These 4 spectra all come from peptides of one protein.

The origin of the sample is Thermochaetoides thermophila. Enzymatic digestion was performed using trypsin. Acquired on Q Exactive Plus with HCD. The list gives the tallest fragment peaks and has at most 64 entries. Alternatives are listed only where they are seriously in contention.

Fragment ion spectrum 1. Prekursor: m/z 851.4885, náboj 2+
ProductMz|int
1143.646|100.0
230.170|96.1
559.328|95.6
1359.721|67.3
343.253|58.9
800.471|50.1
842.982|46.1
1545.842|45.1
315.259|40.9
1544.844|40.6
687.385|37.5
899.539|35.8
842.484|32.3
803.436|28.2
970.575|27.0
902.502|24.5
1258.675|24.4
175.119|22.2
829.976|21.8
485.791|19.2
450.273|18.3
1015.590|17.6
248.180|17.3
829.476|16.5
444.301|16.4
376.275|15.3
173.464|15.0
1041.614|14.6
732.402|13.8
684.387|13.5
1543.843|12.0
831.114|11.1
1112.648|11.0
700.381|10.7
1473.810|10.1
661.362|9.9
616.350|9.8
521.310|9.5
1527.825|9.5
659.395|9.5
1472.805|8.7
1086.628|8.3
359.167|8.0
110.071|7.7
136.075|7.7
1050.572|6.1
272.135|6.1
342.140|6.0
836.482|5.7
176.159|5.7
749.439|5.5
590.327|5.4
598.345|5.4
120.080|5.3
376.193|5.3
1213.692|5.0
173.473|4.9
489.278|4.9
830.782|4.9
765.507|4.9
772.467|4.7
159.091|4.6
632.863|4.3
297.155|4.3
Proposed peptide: (tmt)-ITDGALVAAATLSNR (99%)
Matched peaks: {"y1": 175.12, "tag ion": 230.17, "y2-NH3": 272.14, "a1": 315.26, "b1": 343.25, "y3-NH3": 359.17, "y3": 376.19, "b2": 444.30, "y4": 489.28, "b3": 559.33, "y5": 590.33, "b4-H2O": 598.35, "b4": 616.35, "a5": 659.40, "y6": 661.36, "b5": 687.39, "y7": 732.40, "b6": 800.47, "y8": 803.44, "precursor-H2O++": 842.48, "precursor-NH3++": 842.98, "b7": 899.54, "y9": 902.50, "b8": 970.58, "y10": 1015.59, "b9": 1041.61, "y11": 1086.63, "b10": 1112.65, "y12": 1143.65, "b11": 1213.69, "y13": 1258.68, "y14": 1359.72}

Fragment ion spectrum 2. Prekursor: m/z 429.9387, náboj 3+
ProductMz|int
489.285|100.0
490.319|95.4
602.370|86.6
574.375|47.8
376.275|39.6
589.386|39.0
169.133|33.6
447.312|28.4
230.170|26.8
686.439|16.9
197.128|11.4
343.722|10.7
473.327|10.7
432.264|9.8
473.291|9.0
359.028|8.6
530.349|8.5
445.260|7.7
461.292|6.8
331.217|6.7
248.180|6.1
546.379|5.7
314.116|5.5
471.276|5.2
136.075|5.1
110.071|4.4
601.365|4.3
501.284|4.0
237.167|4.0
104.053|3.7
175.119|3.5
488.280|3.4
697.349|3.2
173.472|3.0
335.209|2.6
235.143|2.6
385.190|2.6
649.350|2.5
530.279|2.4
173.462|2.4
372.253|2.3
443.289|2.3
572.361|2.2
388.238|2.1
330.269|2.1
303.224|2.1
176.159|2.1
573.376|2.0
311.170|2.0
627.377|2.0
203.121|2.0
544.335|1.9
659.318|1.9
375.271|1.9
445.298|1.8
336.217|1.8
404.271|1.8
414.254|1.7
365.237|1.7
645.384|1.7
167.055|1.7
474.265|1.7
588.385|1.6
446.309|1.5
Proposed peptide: (tmt)-TTGIPVNK(tmt) (99%)
Matched peaks: {"internal PV-CO": 169.13, "internal PV": 197.13, "tag ion": 230.17, "a1": 303.22, "internal PVN": 311.17, "b1": 331.22, "y4-NH3++": 335.21, "y4++": 343.72, "y1": 376.28, "a2": 404.27, "b2-H2O": 414.25, "b2": 432.26, "a3": 461.29, "b3-H2O": 471.28, "y2-NH3": 473.29, "b3": 489.29, "y2": 490.32, "y3-NH3": 572.36, "a4": 574.38, "y3": 589.39, "b4": 602.37, "y4": 686.44}

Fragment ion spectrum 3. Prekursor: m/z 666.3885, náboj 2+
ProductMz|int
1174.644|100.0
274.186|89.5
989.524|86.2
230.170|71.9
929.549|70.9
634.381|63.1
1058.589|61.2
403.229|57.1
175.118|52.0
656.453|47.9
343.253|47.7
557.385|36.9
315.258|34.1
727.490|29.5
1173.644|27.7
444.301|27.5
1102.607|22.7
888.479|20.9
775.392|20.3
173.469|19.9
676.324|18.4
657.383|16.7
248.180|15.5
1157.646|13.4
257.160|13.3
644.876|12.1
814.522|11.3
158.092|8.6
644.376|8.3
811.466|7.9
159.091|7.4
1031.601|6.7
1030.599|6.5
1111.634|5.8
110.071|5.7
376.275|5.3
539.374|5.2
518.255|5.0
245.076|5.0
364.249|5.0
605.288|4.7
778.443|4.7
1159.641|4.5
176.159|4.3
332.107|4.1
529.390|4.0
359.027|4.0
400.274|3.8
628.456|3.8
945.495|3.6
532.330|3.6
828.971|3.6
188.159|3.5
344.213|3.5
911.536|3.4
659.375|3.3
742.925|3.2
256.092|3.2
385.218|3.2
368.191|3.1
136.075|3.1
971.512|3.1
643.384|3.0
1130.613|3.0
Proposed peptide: (tmt)-ITLVASDEVR (99%)
Matched peaks: {"y1-NH3": 158.09, "y1": 175.12, "tag ion": 230.17, "internal DE": 245.08, "y2-NH3": 257.16, "y2": 274.19, "a1": 315.26, "internal SDE": 332.11, "b1": 343.25, "y3-H2O": 385.22, "y3": 403.23, "b2": 444.30, "y4": 518.26, "a3": 529.39, "b3-H2O": 539.37, "b3": 557.39, "y5": 605.29, "a4": 628.46, "b4": 656.45, "precursor-H2O++": 657.38, "y6": 676.32, "b5": 727.49, "y7": 775.39, "b6": 814.52, "y8": 888.48, "b7-H2O": 911.54, "b7": 929.55, "y9-H2O": 971.51, "y9": 989.52, "a8": 1030.60, "a8 iso1": 1031.60, "b8": 1058.59}

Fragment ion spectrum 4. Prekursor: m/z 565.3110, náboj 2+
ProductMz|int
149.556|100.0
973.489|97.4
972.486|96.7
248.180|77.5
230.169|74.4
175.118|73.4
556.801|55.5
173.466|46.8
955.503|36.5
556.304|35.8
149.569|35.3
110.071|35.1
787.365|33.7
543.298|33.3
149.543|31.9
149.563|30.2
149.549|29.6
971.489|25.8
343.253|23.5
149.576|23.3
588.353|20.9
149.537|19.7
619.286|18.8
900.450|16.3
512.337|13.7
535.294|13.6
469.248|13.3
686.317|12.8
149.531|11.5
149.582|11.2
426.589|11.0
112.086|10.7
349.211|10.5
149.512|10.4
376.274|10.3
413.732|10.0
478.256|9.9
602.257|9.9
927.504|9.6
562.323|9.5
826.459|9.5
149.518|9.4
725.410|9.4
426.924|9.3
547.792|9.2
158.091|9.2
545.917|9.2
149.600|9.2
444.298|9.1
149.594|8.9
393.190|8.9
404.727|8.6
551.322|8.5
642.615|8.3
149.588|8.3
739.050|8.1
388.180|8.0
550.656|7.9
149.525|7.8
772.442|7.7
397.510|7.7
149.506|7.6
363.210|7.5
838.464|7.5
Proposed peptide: (tmt)-LTSGHTER (98%)
Matched peaks: {"H immonium": 110.07, "R-NH3 immonium": 112.09, "y1-NH3": 158.09, "y1": 175.12, "tag ion": 230.17, "b1": 343.25, "b5++": 363.21, "y3-NH3": 388.18, "b6-H2O++": 404.73, "b6++": 413.73, "b2": 444.30, "b7-H2O++": 469.25, "b7++": 478.26, "precursor-H2O++": 556.30, "precursor-NH3++": 556.80, "b4": 588.35, "y6": 686.32, "b5": 725.41, "y7": 787.37, "b6": 826.46, "a7": 927.50, "b7": 955.50}

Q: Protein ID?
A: Putative heat shock protein (CTHT_0058070, G0SCQ6, Chaetomium thermophilum).

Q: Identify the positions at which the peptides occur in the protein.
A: ITDGALVAAATLSNR (286-300), TTGIPVNK (463-470), LTSGHTER (471-478), ITLVASDEVR (720-729).

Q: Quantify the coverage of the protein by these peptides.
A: Of 802 residues, they cover 41 (5%).